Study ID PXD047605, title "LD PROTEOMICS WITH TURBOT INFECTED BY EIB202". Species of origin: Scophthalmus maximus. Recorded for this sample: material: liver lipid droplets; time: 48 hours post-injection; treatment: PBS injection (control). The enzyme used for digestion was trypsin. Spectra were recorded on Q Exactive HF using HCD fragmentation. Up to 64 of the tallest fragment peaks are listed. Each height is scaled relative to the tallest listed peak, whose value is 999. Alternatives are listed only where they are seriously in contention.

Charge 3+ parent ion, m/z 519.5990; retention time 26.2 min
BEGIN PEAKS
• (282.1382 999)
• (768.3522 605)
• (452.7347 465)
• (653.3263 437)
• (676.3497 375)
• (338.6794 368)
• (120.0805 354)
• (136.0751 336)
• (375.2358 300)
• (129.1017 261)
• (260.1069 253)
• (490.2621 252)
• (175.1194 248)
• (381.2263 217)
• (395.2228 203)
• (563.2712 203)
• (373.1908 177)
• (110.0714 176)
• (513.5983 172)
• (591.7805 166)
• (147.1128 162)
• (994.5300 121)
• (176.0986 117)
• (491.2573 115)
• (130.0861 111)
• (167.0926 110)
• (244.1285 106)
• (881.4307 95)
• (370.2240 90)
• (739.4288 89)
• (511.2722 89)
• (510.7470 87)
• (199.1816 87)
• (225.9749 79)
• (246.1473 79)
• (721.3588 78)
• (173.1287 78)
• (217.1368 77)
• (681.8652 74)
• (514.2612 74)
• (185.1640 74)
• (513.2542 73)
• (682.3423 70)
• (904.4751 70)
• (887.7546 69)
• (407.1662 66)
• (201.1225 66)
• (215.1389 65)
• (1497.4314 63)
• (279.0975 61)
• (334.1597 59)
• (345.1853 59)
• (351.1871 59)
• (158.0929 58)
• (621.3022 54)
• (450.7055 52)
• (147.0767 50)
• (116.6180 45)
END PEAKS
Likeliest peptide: (+57.02)-HRPDLIDYDSLR (prob. 70%) or H(+57.02)RPDLIDYDSLR (prob. 20%)
Too few site-determining ions to place the modification firmly.
Precursor neutral mass: 1555.775 Da
Ions assigned for the leading candidate:
BEGIN PEAKS
• (282.1382 999) [b4(2+)]
• (768.3522 605) [y6]
• (452.7347 465) [b7(2+)]
• (653.3263 437) [y5]
• (676.3497 375) [b5]
• (338.6794 368) [b5(2+)]
• (120.0805 354) [unassigned]
• (136.0751 336) [Imm-Y]
• (375.2358 300) [y3]
• (129.1017 261) [unassigned]
• (260.1069 253) [unassigned]
• (490.2621 252) [y4]
• (175.1194 248) [y1]
• (381.2263 217) [unassigned]
• (395.2228 203) [b6(2+)]
• (563.2712 203) [b4]
• (373.1908 177) [unassigned]
• (110.0714 176) [Imm-H]
• (513.5983 172) [p-H2O(3+)]
• (591.7805 166) [b9(2+)]
• (147.1128 162) [unassigned]
• (994.5300 121) [y8]
• (176.0986 117) [b2(2+)]
• (491.2573 115) [unassigned]
• (130.0861 111) [unassigned]
• (167.0926 110) [a1]
• (244.1285 106) [unassigned]
• (881.4307 95) [y7]
• (370.2240 90) [unassigned]
• (739.4288 89) [unassigned]
• (511.2722 89) [unassigned]
• (510.7470 87) [unassigned]
• (199.1816 87) [unassigned]
• (225.9749 79) [unassigned]
• (246.1473 79) [unassigned]
• (721.3588 78) [unassigned]
• (173.1287 78) [internal-SL-CO]
• (217.1368 77) [unassigned]
• (681.8652 74) [y11(2+)]
• (514.2612 74) [unassigned]
• (185.1640 74) [unassigned]
• (513.2542 73) [unassigned]
• (682.3423 70) [unassigned]
• (904.4751 70) [b7]
• (887.7546 69) [unassigned]
• (407.1662 66) [unassigned]
• (201.1225 66) [internal-SL]
• (215.1389 65) [unassigned]
• (1497.4314 63) [unassigned]
• (279.0975 61) [internal-DY]
• (334.1597 59) [b2-NH3]
• (345.1853 59) [unassigned]
• (351.1871 59) [b2]
• (158.0929 58) [y1-NH3]
• (621.3022 54) [unassigned]
• (450.7055 52) [unassigned]
• (147.0767 50) [unassigned]
• (116.6180 45) [unassigned]
END PEAKS